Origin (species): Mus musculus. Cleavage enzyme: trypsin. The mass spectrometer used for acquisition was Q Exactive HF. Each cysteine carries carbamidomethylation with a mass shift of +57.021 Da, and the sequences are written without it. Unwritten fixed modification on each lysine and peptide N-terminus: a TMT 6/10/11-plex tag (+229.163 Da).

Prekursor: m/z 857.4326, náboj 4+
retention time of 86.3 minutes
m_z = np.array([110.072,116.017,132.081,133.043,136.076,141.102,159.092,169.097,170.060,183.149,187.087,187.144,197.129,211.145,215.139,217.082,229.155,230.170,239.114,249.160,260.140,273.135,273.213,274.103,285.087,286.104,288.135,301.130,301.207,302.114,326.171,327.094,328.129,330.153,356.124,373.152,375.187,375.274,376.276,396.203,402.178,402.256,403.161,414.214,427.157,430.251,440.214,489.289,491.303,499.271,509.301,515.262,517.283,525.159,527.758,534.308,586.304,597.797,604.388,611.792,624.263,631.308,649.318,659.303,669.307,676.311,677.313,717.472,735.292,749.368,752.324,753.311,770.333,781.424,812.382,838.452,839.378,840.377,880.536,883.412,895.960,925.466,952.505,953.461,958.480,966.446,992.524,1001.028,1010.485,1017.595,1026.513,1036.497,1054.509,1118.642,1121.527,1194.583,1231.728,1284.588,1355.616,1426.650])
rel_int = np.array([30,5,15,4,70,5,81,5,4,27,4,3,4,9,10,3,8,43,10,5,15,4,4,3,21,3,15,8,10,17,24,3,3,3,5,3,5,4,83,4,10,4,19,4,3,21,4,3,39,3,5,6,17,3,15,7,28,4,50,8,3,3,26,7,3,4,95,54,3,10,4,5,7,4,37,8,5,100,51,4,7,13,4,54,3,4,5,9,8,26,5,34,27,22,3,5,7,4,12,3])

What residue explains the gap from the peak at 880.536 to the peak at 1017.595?
Peak-to-peak difference 137.059; matches histidine (H), residue mass 137.059.

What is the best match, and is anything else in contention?
AESCYLTWDAPLDNGGSEITHYIIDK
Conf.: 99%

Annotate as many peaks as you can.
ion	m/z
imm. H	110.072
imm. C(cam)	133.043
imm. Y	136.076
AP-28 internal	141.102
imm. W	159.092
AP internal	169.097
PL-28 internal	183.149
LT-28 internal	187.144
LT-18 internal	197.129
PL internal	211.145
LT internal	215.139
ES internal	217.082
tag ion	230.170
TH internal	239.114
TW-28 internal	260.140
HY-28 internal	273.135
a1	273.213
GSE internal	274.103
TW internal	288.135
HY internal	301.130
b1	301.207
WD internal	302.114
PLD internal	326.171
WDA internal	373.152
y1	376.276
THY internal	402.178
a2	402.256
TWD internal	403.161
HYI internal	414.214
b2	430.251
PLDN internal	440.214
a3	489.289
y2	491.303
b3-18	499.271
y6^2	509.301
ITHY internal	515.262
b3	517.283
y3	604.388
a4	649.318
b4-18	659.303
b4	677.313
y4	717.472
y12^2	781.424
a5	812.382
y13^2	838.452
b5	840.377
y5	880.536
y14^2	895.960
a6	925.466
y15^2	952.505
b6	953.461
y16-17^2	992.524
y16^2	1001.028
y6	1017.595
a7	1026.513
b7-18	1036.497
b7	1054.509
y7	1118.642
y8	1231.728
b9	1355.616
b10	1426.650

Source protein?
Titin (Ttn, A2ASS6), residues 17300 to 17325.

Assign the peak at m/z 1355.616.
Peak at m/z 1355.616, assigned b9: the first 9 residues (AESCYLTWD), charge 1+.

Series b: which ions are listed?
b1, b2, b3, b4, b5, b6, b7, b9 and b10.